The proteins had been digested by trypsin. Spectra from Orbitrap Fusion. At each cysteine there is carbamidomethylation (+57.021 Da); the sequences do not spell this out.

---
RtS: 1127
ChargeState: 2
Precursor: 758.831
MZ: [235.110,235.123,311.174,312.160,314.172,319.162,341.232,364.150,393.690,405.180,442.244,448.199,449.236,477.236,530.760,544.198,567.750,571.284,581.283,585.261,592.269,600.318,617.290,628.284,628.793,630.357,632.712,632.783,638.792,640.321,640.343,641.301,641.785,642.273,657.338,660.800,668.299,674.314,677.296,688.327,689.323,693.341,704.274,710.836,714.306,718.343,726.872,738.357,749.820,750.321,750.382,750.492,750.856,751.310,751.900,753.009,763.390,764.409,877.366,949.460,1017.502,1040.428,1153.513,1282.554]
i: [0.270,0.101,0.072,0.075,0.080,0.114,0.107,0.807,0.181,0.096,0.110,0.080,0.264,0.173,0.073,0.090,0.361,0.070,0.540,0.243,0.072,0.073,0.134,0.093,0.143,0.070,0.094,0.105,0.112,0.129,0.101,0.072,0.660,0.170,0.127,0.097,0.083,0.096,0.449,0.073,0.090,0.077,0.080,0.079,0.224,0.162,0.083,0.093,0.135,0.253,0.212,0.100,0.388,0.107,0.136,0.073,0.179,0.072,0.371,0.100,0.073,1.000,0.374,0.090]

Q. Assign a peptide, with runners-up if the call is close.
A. YAEIYYEHEDGK
Est. probability: 99%

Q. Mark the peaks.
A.
235.110	b(2)
314.172	int(AEI)
319.162	y(3)
364.150	b(3)
448.199	y(4)
449.236	a(4)
477.236	b(4)
585.261	y(5)
632.783	y(10)-18^2+
641.785	y(10)^2+
668.299	y(11)-18^2+
677.296	y(11)^2+
714.306	y(6)
749.820	p-18^2+
750.321	p-17^2+
877.366	y(7)
1040.428	y(8)
1153.513	y(9)
1282.554	y(10)

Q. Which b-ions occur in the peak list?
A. b2, b3 and b4.

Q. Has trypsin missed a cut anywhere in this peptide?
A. No.